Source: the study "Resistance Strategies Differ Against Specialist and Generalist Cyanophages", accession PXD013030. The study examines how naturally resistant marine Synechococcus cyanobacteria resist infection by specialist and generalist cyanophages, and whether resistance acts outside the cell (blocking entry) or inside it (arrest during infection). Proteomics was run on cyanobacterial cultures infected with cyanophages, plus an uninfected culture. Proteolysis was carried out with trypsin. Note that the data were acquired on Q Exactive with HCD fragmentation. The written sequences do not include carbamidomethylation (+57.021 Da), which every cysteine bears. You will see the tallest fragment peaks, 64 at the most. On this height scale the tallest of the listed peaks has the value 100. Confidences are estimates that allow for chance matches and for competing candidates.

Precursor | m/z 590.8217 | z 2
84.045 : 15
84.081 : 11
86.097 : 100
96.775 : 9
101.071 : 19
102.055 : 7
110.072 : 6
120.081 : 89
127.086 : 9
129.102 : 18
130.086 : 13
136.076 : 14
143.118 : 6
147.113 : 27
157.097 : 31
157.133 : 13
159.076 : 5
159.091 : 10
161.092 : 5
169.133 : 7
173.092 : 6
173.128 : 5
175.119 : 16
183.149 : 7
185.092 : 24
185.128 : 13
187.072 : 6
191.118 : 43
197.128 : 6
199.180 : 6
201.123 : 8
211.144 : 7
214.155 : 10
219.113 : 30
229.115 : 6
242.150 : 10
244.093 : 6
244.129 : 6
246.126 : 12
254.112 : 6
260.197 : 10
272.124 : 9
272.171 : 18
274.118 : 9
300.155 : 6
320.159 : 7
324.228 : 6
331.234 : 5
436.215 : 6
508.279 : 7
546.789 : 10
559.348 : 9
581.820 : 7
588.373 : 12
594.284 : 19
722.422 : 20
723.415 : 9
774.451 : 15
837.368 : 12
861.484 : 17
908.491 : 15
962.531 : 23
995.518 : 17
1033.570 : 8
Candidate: FATSWTNLIK (high, 99%)
Modified residues: none; Calculated monoisotopic mass: 1179.6288 Da; Matched intensity: 51%; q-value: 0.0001; Order taken from the database: T6-L8
Assignments:
147.113 → y1
260.197 → y2
588.373 → y5
774.451 → y6
861.484 → y7
962.531 → y8
1033.570 → y9
219.113 → b2
320.159 → b3
129.102 → y1-H2O
130.086 → y1-NH3
508.279 → y9-H2O^2+
191.118 → a2
581.820 → p-H2O^2+
173.092 → int. AT
246.126 → int. SW-CO
274.118 → int. SW
84.081 → immonium K-NH3
86.097 → immonium L/I
120.081 → immonium F
159.091 → immonium W